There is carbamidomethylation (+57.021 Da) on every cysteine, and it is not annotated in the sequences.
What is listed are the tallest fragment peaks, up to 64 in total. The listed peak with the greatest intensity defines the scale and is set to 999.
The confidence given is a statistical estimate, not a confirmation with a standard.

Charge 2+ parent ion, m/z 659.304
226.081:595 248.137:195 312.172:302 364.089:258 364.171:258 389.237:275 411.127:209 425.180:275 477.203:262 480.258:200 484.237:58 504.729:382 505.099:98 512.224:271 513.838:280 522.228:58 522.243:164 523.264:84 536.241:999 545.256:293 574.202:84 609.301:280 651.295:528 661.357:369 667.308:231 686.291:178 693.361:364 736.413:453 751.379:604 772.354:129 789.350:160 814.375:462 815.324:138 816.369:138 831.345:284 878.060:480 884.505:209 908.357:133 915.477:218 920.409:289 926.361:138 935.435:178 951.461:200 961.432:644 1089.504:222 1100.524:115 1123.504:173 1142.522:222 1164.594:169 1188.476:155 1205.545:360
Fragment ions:
389.237  y3
651.295  y5
814.375  y6
961.432  y7
1089.504  y8
545.256  y8++
667.308  b5
536.241  y8-H2O++
Interpretation: IDQFYDM(+15.99)IEK (prob. 99%)
Monoisotopic mass: 1316.5959 Da | Backbone bonds with an ion: 5 of 9

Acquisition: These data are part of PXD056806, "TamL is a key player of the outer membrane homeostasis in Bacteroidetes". The origin of the sample is Flavobacterium johnsoniae. Conditions of this sample: medium: CYE medium. The proteins had been digested by trypsin. These spectra were measured on timsTOF Pro.